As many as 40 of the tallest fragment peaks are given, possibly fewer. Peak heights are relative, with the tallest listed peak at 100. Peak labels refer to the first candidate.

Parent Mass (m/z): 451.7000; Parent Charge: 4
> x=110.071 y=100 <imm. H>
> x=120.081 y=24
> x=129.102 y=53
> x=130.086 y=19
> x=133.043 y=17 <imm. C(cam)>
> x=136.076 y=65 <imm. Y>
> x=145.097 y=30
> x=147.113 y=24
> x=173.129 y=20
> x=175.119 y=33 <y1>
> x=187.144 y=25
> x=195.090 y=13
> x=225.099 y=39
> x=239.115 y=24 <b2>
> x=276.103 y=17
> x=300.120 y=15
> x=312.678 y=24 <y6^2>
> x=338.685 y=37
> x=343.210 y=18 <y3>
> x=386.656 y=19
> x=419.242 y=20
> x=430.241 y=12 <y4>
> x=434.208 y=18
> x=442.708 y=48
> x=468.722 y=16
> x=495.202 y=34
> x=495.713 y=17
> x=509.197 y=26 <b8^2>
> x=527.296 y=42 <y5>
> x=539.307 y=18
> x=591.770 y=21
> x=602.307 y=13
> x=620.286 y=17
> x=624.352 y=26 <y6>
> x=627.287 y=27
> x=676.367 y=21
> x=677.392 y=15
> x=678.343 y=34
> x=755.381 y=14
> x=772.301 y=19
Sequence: THPHSC(+57.02)C(+57.02)HYPPSPAR
Probability: 99%
Molecular formula: C76H110N26O22S2 | Precursor error: -1.1 ppm | Precursor neutral mass: 1802.771 Da

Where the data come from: This sample is of Mus musculus origin. Sample details: material: primary myoblasts; genotype: floxed control (Tnf flox); time: 2 days differentiation; extract: cytoplasmic protein fraction. Peptides were generated by digestion with trypsin. Instrument = Orbitrap Exploris 480; fragmentation = HCD.